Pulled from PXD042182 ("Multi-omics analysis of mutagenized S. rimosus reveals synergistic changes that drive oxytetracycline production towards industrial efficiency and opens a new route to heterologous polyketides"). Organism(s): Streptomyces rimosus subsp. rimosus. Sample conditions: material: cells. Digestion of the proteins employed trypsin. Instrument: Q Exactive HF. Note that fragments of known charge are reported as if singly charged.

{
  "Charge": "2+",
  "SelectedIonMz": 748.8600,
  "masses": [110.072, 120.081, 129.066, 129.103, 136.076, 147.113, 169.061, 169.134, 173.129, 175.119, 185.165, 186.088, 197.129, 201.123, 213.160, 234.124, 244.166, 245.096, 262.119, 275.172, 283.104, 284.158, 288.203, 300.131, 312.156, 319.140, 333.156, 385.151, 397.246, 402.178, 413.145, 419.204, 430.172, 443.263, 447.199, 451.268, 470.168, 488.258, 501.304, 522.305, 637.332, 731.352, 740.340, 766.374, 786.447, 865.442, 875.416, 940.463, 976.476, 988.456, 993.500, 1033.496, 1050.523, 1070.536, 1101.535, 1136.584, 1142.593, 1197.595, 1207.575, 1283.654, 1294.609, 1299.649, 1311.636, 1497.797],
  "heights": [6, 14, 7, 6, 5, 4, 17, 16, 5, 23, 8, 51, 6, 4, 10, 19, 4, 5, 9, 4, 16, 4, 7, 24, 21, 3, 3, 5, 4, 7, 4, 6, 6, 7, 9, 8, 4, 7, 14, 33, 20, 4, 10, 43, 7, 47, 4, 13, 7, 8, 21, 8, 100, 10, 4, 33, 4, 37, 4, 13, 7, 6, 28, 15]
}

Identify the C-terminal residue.
Arginine, symbol R.

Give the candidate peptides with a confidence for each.
GQNFGQVEDAYIR - 0.99

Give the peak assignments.
imm(F) 120.081
imm(Y) 136.076
b2-NH3 169.061
y1 175.119
b2 186.088
int. NF-CO 234.124
int. NF 262.119
b3-NH3 283.104
y2 288.203
b3 300.131
int. NFG 319.140
int. FGQ 333.156
a4 419.204
b4-NH3 430.172
b4 447.199
y3 451.268
y4 522.305
y5 637.332
b7 731.352
y6 766.374
y7 865.442
y8-NH3 976.476
y8 993.500
y9-NH3 1033.496
y9 1050.523
y10 1197.595
y11-NH3 1294.609
y11 1311.636

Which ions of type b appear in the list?
b2, b3, b4 and b7.